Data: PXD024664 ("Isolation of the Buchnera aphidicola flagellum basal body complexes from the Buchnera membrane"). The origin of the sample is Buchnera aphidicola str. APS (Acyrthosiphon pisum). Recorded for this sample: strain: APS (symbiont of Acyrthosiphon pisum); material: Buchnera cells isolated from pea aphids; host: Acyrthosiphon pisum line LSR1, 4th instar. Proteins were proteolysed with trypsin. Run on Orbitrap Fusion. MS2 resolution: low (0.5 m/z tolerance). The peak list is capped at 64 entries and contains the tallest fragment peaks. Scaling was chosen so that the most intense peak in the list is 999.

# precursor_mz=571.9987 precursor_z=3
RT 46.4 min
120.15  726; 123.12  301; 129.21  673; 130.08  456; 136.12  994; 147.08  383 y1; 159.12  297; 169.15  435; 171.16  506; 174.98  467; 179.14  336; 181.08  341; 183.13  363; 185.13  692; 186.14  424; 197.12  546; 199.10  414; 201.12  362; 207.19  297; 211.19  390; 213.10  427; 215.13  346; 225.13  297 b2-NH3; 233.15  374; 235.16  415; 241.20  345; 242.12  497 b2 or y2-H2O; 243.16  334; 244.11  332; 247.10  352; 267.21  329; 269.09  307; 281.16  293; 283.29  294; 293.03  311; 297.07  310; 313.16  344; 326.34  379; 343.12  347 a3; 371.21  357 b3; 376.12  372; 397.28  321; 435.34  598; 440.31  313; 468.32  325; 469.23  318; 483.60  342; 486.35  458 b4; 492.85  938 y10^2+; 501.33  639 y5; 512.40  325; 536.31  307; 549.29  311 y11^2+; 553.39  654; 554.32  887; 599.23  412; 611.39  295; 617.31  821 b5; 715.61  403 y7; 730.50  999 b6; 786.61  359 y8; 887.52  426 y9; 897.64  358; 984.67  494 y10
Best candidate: KIEDMIPTATLGALLK, probability 99%
Modifications: none; Formula: C77H136N18O23S; Calculated mass: 1712.9746 Da; Precursor mass error: -0.2 ppm; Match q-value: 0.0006; Order not fixed by the main ion series: K1-E3, T10-L11, G12-L15